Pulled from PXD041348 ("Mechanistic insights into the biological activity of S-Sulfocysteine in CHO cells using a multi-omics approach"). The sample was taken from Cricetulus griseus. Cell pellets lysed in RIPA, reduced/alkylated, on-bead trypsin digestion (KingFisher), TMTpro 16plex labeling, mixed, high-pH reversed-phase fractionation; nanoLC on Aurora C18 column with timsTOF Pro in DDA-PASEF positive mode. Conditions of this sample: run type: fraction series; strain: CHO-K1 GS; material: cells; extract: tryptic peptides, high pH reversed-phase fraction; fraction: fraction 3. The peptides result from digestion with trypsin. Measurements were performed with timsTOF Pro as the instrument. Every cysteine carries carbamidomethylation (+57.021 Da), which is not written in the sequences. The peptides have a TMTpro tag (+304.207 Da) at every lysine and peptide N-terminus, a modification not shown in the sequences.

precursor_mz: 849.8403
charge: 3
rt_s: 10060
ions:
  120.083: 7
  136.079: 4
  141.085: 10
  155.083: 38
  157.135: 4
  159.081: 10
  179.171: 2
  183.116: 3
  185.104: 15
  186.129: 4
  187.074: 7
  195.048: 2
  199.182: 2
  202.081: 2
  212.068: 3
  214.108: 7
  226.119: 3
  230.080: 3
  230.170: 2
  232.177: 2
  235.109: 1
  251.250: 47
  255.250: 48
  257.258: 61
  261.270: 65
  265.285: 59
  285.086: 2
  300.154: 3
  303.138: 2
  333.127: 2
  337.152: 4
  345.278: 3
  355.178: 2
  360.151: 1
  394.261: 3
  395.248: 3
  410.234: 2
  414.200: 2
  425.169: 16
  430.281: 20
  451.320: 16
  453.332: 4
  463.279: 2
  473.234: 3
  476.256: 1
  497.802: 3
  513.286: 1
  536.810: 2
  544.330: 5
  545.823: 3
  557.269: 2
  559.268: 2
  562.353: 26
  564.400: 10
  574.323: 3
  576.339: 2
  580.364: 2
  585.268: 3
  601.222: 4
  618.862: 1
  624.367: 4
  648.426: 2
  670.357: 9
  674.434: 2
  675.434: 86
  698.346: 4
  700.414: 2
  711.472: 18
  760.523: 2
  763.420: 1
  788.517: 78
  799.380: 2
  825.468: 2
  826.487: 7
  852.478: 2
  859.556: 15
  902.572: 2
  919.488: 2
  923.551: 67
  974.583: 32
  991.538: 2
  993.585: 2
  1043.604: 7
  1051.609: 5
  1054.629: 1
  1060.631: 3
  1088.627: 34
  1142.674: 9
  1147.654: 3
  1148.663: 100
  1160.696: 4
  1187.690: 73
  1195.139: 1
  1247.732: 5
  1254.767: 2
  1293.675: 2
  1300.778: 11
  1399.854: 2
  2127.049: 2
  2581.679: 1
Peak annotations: y1 = 451.320; y2 = 564.400; y3 = 711.472; y5 = 923.551; y6++ = 497.802; y7 = 1051.609; y8 = 1148.663; y9 = 1247.732; y9++ = 624.367; y16++ = 993.585; b2 = 463.279; b3 = 562.353; b4 = 675.434; b5 = 788.517; b6 = 859.556; b7 = 974.583; b8 = 1088.627; b9 = 1187.690; b10 = 1300.778; b11 = 1399.854; a5 = 760.523; a8 = 1060.631; internal PG = 155.083; internal PGA = 226.119; internal LAD = 300.154; internal LADN = 414.200; internal PGAPDF = 585.268; imm F = 120.083
First choice: GTVLLADNVIVPGAPDFLK (confident)
Modifications: only the fixed ones
Molecular formula: C106[13C]14H197N23[15N]4O32
Monoisotopic mass: 2546.4969 Da
Mass error: +0.8 ppm
Explained intensity: 55%
Neutral mass: 2546.499 Da
Order taken from the database: G1-T2, P15-D16